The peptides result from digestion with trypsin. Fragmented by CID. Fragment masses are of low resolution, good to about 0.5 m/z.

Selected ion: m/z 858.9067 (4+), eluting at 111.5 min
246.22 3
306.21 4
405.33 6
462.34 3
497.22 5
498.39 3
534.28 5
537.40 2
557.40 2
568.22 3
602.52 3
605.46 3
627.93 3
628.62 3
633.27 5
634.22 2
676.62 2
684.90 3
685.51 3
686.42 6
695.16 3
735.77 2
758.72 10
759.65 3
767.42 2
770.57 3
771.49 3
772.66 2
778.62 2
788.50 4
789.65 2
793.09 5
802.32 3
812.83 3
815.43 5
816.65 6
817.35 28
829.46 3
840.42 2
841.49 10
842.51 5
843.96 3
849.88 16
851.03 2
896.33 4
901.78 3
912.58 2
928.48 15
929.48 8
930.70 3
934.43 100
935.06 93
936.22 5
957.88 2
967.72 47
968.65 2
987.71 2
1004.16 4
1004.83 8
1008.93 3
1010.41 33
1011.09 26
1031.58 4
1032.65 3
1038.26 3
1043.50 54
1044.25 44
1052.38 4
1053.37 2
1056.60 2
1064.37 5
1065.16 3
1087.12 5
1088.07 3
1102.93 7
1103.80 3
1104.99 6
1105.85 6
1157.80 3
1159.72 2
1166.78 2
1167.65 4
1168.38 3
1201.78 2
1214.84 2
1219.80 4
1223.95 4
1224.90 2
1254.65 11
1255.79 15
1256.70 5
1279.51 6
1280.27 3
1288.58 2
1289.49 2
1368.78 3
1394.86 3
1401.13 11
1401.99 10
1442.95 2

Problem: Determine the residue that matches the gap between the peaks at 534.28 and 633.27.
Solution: The two peaks differ by 98.99; this matches valine (V), residue mass 99.07.

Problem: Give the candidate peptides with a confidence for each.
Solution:
#1 C(+71.04)MVEVPQELETSTGHSLEKEFTNQEAAEPK: 85%

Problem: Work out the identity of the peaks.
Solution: 306.21: b2, 534.28: b4, 633.27: b5, 634.22: b5 13C, 817.35: y14++, 840.42: b7-H2O, 841.49: b7-NH3, 842.51: b7-NH3 13C, 849.88: b22+++, 928.48: y25-H2O+++ or y25-NH3+++, 934.43: y25+++, 1010.41: y27+++, 1043.50: y28+++, 1401.13: y25++

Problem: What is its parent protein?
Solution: Leucine-rich repeat flightless-interacting protein 1 (LRRFIP1, Q32MZ4), residues 456 to 485.